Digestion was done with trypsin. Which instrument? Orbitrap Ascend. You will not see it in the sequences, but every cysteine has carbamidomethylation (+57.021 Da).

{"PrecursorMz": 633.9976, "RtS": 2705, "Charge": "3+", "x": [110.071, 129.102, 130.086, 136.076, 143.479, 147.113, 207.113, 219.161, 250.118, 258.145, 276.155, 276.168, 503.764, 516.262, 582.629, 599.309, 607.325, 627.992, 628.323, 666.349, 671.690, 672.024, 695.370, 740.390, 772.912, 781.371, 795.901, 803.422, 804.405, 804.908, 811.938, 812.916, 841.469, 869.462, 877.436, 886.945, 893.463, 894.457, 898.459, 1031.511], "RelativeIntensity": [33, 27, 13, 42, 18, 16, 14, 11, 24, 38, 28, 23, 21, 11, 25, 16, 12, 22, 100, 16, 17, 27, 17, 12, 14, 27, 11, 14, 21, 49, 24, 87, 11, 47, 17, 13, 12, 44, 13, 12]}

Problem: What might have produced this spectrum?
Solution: NYQRPPLHIDKFDEK (firm, 99%)

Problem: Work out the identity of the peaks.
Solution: 147.113 is y1; 276.155 is y2; 666.349 is y5; 781.371 is y6; 894.457 is y7; 1031.511 is y8; 516.262 is y8 2+; 811.938 is y13 2+; 893.463 is y14 2+; 869.462 is b7; 503.764 is b8 2+; 812.916 is b13 2+; 877.436 is b14 2+; 129.102 is y1-H2O; 130.086 is y1-NH3; 258.145 is y2-H2O; 803.422 is y13-NH3 2+; 804.405 is b13-NH3 2+; 250.118 is a2; 841.469 is a7; 627.992 is prec-H2O 3+; 628.323 is prec-NH3 3+; 276.168 is KF internal; 110.071 is imm. H; 136.076 is imm. Y

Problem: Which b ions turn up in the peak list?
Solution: b7, b8, b13 and b14.

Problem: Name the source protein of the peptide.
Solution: Mitotic chromosome and X-chromosome-associated protein mix-1 (mix-1, Q09591), residues 510 to 524.

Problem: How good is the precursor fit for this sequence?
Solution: The calculated m/z equals 633.9952; accordingly, the error equals +3.7 ppm.